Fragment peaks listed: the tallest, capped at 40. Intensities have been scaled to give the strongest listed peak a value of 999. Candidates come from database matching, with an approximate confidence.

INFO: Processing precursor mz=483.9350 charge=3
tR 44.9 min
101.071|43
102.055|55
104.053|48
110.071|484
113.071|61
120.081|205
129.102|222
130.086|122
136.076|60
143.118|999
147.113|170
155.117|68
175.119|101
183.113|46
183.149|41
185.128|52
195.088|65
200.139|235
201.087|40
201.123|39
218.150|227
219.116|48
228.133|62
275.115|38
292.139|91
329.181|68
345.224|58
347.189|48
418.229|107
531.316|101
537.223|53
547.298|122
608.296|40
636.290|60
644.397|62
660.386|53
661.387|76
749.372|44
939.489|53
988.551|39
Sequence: [+57.0215]-LPGHMNVLLAEAK [medium, 65%] or LPGH[+57.0215]MNVLLAEAK [very low, 10%] or other [very low, 25%]
The fragments leave the site open.
Observed mass: 1448.783 Da
Assignments under the best match:
  143.12 a1
  110.07 imm H
  200.14 y2-H2O
  218.15 y2
  129.10 y1-H2O
  147.11 y1
  130.09 y1-NH3
  418.23 y4
  531.32 y5
  292.14 PGH internal
  329.18 y3-H2O
  195.09 GH internal
  644.40 y6
  636.29 PGHMNV internal
  102.06 imm E
  537.22 PGHMN internal
  185.13 LA internal
  347.19 y3
  104.05 imm M
  201.09 AE internal
  988.55 y9
  201.12 y2-NH3

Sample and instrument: The sample derives from Escherichia coli. Enzyme: trypsin. The fragmentation method was HCD, and the measurements were made on Q Exactive.